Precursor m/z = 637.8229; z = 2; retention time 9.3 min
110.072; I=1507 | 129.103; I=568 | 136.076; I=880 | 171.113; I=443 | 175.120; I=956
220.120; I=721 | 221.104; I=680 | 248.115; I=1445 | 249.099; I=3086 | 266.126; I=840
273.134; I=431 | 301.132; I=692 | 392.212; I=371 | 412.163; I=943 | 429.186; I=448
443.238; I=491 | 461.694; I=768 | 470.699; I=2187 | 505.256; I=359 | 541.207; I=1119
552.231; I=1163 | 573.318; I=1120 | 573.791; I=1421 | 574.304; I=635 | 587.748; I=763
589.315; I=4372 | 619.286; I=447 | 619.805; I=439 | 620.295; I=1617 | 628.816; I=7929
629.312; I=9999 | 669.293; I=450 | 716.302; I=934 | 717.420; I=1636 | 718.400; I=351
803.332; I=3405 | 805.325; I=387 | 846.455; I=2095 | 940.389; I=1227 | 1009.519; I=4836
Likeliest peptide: QHYEKPSVMR (firm)
PTMs: none
Chemical formula: C55H87N17O16S
Precursor error: +5.9 ppm
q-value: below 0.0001
Taxon: Nitratidesulfovibrio vulgaris
Observed mass: 1273.631 Da
Ion assignments:
| m/z | ion |
|---|---|
| 629.312 | precursor-NH3(2+) |
| 628.816 | precursor-H2O(2+) |
| 1009.519 | y8 |
| 589.315 | y5 |
| 249.099 | b2-NH3 |
| 846.455 | y7 |
| 110.072 | Imm-H |
| 248.115 | b2-H2O |
| 573.791 | y9(2+) |
| 541.207 | b4-NH3 |
| 175.120 | y1 |
| 412.163 | b3-NH3 |
| 136.076 | Imm-Y |
| 266.126 | b2 |
| 301.132 | int. HY |
| 429.186 | b3 |
| 273.134 | int. HY-CO |

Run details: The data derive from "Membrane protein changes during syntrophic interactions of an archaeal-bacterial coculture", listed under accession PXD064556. Organisms in this study: Nitratidesulfovibrio vulgaris str. Hildenborough and Methanococcus maripaludis S2. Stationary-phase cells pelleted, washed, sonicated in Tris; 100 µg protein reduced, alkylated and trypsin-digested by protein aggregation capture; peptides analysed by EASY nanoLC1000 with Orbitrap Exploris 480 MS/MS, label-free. Recorded for this sample: material: whole cells; medium: CCMA medium, anaerobic, 37 °C; time: stationary phase. The enzyme used for digestion was trypsin. The instrument was Orbitrap Exploris 480, and the fragmentation method was HCD.